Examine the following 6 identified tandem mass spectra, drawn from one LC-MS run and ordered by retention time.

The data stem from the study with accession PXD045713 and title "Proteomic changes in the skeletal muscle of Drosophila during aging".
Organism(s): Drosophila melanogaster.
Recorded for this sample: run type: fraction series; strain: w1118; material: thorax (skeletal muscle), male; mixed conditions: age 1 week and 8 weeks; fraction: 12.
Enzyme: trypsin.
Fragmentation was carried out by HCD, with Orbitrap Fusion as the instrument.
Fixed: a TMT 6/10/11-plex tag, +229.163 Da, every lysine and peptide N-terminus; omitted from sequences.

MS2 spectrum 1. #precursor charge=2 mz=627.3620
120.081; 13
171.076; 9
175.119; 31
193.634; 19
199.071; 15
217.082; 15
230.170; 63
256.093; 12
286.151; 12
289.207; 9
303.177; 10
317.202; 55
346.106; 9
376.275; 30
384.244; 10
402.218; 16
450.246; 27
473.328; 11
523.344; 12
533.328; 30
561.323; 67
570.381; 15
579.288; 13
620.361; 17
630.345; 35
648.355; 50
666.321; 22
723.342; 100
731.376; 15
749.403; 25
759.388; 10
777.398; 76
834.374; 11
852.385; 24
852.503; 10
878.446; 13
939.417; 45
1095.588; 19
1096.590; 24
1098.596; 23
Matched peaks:
376.275	y1 +K
523.344	y2 +F
852.503	y5 +SLE
402.218	b2 +GD
731.376	b5 +SLE
878.446	b6 +F
120.081	F immonium
230.170	tag ion
Proposed peptide: GDSLEFK (0.90)

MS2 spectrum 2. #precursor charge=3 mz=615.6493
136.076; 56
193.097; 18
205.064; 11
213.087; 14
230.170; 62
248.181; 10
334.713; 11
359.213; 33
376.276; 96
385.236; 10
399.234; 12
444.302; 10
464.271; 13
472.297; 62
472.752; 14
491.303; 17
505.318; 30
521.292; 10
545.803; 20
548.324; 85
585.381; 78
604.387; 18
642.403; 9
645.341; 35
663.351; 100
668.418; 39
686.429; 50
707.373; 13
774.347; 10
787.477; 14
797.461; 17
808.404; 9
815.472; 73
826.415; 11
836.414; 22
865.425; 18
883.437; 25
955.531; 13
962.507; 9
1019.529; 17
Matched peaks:
376.276	y1 +K
491.303	y2 +D
548.324	y3 +G
663.351	y4 +D
826.415	y5 +Y
883.437	y6 +G
359.213	b1 +E
472.297	b2 +L
585.381	b3 +L
686.429	b4 +T
815.472	b5 +E
962.507	b6 +M[Oxidation]
1019.529	b7 +G
645.341	y4-18
808.404	y5-18
865.425	y6-18
668.418	b4-18
797.461	b5-18
955.531	b7-64
444.302	a2
787.477	a5
205.064	int. M[Oxidation]G
136.076	Y immonium
230.170	tag ion
Proposed peptide: ELLTEM[Oxidation]GYDGDK (0.99)

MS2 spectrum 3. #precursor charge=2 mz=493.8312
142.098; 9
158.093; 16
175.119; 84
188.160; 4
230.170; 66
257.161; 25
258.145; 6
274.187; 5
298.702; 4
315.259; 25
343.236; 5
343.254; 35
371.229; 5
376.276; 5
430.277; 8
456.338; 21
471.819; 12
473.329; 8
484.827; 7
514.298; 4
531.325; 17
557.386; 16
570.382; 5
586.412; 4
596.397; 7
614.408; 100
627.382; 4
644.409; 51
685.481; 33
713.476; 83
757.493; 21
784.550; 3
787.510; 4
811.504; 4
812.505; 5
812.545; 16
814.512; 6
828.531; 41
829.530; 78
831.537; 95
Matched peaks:
175.119	y1 +R
274.187	y2 +V
430.277	y4 +GV
531.325	y5 +T
644.409	y6 +L
343.254	b1 +I
456.338	b2 +L
557.386	b3 +T
614.408	b4 +G
713.476	b5 +V
812.545	b6 +V
158.093	y1-17
257.161	y2-17
514.298	y5-17
627.382	y6-17
596.397	b4-18
315.259	a1
586.412	a4
685.481	a5
784.550	a6
484.827	precursor-18(2+)
258.145	int. TGV
371.229	int. LTGV
230.170	tag ion
Proposed peptide: ILTGVVR (0.99)

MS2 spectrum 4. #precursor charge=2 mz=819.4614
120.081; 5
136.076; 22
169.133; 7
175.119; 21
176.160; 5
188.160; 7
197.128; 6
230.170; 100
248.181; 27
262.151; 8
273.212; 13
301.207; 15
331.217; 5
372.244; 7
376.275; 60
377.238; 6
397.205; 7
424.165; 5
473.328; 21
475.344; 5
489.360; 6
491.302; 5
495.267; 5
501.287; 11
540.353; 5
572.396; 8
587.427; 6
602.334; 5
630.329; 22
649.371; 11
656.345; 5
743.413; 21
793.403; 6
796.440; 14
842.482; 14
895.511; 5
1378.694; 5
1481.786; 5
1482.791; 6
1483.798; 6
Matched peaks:
376.275	y1 +K
491.302	y2 +D
649.371	y4 +GT
796.440	y5 +F
895.511	y6 +V
301.207	b1 +A
372.244	b2 +A
501.287	b3 +E
630.329	b4 +E
743.413	b5 +L
842.482	b6 +V
273.212	a1
602.334	a4
120.081	F immonium
230.170	tag ion
Proposed peptide: AAEELVFGTDK (0.99)

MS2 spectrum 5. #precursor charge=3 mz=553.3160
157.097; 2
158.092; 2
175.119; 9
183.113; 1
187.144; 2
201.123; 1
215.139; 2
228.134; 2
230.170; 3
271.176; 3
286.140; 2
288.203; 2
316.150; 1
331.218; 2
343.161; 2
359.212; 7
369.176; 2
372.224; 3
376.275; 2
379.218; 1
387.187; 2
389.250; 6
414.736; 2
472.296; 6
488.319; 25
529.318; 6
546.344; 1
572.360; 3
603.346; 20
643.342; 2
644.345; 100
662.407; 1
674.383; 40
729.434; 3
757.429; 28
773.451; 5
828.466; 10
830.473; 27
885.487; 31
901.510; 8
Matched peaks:
175.119	y1 +R
288.203	y2 +I
389.250	y3 +T
488.319	y4 +V
603.346	y5 +D
674.383	y6 +A
773.451	y7 +V
830.473	y8 +G
901.510	y9 +A
359.212	b1 +E
472.296	b2 +I
529.318	b3 +G
644.345	b4 +D
757.429	b5 +I
828.466	b6 +A
885.487	b7 +G
158.092	y1-17
271.176	y2-17
372.224	y3-17
331.218	a1
729.434	a5
157.097	int. GV
183.113	int. VT-18
187.144	int. TI-28
201.123	int. VT
215.139	int. TI
228.134	int. AGV
286.140	int. IGD
316.150	int. DVT
343.161	int. GVAD
387.187	int. ADVT
230.170	tag ion
Proposed peptide: EIGDIAGVADVTIR (0.99)

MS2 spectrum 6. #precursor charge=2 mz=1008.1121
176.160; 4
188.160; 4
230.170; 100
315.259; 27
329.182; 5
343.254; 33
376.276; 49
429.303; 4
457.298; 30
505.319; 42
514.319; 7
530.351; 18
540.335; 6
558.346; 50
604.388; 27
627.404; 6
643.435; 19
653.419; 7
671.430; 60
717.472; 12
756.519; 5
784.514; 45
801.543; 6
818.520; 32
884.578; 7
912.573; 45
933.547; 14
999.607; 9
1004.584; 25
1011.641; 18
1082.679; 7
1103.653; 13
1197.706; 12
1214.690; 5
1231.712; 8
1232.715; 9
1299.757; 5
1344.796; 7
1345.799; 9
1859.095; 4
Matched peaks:
376.276	y1 +K
505.319	y2 +E
604.388	y3 +V
717.472	y4 +L
818.520	y5 +T
933.547	y6 +D
1004.584	y7 +A
1103.653	y8 +V
1231.712	y9 +Q
1344.796	y10 +L
343.254	b1 +I
457.298	b2 +N
558.346	b3 +T
671.430	b4 +L
784.514	b5 +L
912.573	b6 +Q
1011.641	b7 +V
1082.679	b8 +A
1197.706	b9 +D
1214.690	y9-17
540.335	b3-18
653.419	b4-18
315.259	a1
429.303	a2
530.351	a3
643.435	a4
756.519	a5
884.578	a6
999.607	precursor-17(2+)
329.182	int. NTL
230.170	tag ion
1232.715	y9 M+1
1345.799	y10 M+1
Proposed peptide: INTLLQVADTLVEK (0.99)